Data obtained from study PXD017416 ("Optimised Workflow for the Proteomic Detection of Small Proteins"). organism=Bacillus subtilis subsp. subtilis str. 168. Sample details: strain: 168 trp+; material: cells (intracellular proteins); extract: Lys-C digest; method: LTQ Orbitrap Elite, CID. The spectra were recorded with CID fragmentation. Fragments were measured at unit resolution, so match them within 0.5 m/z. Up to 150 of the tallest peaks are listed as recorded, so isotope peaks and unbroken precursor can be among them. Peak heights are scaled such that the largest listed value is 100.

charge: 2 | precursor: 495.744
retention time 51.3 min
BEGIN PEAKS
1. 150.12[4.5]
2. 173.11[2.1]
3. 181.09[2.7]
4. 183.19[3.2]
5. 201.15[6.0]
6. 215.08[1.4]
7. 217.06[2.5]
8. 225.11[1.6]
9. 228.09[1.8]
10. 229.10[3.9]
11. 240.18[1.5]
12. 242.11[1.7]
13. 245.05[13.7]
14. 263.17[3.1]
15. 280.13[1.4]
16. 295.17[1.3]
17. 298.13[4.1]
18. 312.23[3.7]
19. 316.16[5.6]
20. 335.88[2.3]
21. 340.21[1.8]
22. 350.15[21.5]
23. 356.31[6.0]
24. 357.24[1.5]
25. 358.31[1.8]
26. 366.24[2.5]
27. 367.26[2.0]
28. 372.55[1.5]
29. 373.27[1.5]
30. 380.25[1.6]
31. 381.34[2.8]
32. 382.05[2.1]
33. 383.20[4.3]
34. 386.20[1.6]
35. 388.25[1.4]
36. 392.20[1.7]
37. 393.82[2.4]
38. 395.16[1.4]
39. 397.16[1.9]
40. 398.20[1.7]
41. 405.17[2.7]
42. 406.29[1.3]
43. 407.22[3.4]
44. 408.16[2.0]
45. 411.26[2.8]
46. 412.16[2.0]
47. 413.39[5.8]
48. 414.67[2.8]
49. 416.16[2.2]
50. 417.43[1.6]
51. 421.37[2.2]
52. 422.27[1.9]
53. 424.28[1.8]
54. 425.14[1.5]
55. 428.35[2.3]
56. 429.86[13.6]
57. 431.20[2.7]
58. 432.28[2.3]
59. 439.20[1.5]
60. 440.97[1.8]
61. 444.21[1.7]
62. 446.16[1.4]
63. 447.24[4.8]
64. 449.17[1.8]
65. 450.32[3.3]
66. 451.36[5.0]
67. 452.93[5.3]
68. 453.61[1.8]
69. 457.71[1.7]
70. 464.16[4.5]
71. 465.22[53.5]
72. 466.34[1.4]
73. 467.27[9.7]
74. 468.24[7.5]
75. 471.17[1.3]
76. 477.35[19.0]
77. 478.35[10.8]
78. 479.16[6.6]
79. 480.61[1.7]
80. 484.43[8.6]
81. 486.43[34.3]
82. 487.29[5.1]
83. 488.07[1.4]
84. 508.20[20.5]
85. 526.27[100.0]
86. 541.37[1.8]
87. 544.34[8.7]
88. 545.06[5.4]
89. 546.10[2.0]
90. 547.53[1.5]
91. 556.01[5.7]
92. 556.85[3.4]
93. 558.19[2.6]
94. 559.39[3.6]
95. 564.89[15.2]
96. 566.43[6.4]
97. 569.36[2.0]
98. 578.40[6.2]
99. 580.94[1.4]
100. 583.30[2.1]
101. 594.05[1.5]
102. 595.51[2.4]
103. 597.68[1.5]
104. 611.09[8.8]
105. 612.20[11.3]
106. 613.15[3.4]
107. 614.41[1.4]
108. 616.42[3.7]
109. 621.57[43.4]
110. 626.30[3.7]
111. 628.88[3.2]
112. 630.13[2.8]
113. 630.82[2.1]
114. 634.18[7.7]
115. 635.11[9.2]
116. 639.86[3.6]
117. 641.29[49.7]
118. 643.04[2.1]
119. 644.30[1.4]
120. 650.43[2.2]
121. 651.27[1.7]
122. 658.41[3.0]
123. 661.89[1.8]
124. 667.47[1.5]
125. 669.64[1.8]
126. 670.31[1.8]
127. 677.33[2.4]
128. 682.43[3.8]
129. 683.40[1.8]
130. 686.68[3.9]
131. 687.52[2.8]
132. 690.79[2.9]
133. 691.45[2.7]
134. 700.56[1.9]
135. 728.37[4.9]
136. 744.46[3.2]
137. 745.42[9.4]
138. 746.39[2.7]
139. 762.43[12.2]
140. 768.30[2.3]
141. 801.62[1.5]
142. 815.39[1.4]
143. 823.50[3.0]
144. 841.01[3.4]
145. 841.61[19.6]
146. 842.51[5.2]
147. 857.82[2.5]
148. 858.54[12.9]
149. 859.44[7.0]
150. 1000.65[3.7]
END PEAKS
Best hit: LDPSIDSLM
P(correct): 99%
Close rivals: none
Molecular formula: C42H71N9O16S; Monoisotopic mass: 989.4739 Da; Intensity explained: 40%; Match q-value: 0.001; Protein: DNA-directed RNA polymerase subunit omega (rpoZ, O35011); Stretches of unproven order: L1-D2, P3-I5
Matched peaks:
m/z 150.12: y1
m/z 201.15: a2
m/z 229.10: b2
m/z 245.05: y2-H2O
m/z 263.17: y2
m/z 298.13: a3
m/z 350.15: y3
m/z 447.24: y4-H2O
m/z 465.22: y4
m/z 466.34: y4+i
m/z 486.43: prec-H2O²⁺
m/z 508.20: b5-H2O
m/z 526.27: b5
m/z 641.29: b6
m/z 728.37: b7
m/z 744.46: y7-H2O
m/z 762.43: y7
m/z 823.50: b8-H2O